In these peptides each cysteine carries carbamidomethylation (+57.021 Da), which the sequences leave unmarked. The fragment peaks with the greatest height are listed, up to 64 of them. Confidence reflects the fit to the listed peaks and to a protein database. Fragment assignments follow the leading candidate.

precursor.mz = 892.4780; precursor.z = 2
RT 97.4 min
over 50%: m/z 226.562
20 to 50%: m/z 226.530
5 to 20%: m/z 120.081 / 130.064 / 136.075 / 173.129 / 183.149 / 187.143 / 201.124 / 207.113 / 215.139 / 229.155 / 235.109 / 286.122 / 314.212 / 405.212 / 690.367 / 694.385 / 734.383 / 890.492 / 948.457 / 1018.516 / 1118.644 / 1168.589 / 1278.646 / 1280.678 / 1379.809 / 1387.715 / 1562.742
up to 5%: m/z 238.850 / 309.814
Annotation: y6 at 690.367; y8 at 890.492; y11 at 1280.678; b2 at 235.109; b4 at 405.212; y2-NH3 at 201.124; y3-NH3 at 314.212; a2 at 207.113; immonium Y at 136.075
ID: AYLGVYVQTVTEELAK
Probability: 90%
Also possible: none
PTMs: none; Formula: C82H130N18O26; Error: +0.6 ppm; Share of listed intensity explained: 26%; Neutral mass: 1782.941 Da

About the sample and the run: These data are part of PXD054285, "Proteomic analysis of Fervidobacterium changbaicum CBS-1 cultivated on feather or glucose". In terms of species, the sample is from Fervidobacterium changbaicum. Sample conditions: strain: CBS-1; genome: CP026721. The protein sample was treated with trypsin for digestion. Mass spectrometer used: Orbitrap Exploris 480.